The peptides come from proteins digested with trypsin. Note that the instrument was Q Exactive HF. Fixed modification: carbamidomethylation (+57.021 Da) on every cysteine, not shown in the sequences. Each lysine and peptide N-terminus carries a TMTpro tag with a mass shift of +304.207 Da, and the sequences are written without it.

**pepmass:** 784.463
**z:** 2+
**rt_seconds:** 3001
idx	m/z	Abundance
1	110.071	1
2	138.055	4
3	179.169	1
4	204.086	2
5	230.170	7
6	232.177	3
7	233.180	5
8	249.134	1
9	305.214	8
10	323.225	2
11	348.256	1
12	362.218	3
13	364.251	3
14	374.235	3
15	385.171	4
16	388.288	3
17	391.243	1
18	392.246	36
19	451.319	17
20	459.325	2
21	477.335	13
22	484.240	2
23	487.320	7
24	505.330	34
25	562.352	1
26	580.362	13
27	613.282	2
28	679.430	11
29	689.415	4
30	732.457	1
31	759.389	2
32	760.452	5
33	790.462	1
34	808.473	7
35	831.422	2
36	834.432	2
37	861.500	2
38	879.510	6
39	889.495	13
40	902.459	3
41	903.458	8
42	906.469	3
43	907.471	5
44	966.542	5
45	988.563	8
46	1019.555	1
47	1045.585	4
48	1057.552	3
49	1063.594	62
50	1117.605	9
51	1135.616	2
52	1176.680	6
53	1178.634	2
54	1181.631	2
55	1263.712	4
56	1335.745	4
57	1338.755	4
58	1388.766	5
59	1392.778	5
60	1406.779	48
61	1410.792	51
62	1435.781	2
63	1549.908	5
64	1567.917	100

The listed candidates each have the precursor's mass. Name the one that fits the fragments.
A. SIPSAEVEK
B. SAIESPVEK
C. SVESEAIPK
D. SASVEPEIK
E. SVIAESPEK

Final answer: A, SIPSAEVEK. The b and y ion matches total 15 for A, 8 for B, 5 for C, 4 for D and 6 for E.

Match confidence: almost certain
Interpreted peaks: 1567.917 parent; 1063.594 y7; 392.246 b1; 505.330 b2; 451.319 y1; 889.495 b6; 580.362 y2; 477.335 a2; 679.430 y3; 1117.605 b8; 988.563 b7; 305.214 whole tag; 487.320 b2-H2O; 808.473 y4; 879.510 y5; 1176.680 y8; 966.542 y6; 760.452 b5; 689.415 b4; 1045.585 y7-H2O; 385.171 int. PSAE; 364.251 a1; 484.240 int. PSAEV; 613.282 int. PSAEVE; 861.500 y5-H2O; 732.457 a5; 790.462 y4-H2O; 562.352 y2-H2O